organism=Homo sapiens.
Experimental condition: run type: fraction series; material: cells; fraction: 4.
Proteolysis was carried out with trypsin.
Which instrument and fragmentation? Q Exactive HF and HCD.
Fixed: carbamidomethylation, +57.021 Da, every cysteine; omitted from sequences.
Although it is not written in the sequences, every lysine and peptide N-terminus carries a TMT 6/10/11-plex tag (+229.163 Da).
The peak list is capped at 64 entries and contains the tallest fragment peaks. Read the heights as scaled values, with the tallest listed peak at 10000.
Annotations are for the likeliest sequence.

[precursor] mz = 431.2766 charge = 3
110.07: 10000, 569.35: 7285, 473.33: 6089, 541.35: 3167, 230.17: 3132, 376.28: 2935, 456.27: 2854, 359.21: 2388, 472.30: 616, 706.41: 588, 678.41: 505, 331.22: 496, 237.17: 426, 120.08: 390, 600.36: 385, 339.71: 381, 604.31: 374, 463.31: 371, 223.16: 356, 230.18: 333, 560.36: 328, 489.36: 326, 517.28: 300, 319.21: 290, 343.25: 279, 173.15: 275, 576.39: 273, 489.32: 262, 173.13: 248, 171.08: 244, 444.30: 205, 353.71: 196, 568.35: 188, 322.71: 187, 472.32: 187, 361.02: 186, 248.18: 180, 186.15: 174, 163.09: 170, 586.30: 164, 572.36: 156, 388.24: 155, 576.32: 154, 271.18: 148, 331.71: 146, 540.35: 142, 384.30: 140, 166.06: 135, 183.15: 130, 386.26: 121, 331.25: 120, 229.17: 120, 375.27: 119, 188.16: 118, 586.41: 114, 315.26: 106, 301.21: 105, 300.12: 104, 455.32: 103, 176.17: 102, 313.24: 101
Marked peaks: y1 = 376.28, y2 = 473.33, y2 2+ = 237.17, y3 = 586.41, b1 = 359.21, b2 = 456.27, b3 = 569.35, b4 = 706.41, b4 2+ = 353.71, y2-H2O = 455.32, a1 = 331.22, a3 = 541.35, a4 = 678.41, immonium H = 110.07, cleaved tag = 230.17
What it could be:
1) EPIHIPK: very strong
PTMs: only the fixed ones
Elemental formula: C55[13C]8H104N12[15N]2O14
Precursor error: +1.1 ppm
Intensity explained: 80%
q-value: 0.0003
Neutral mass: 1290.808 Da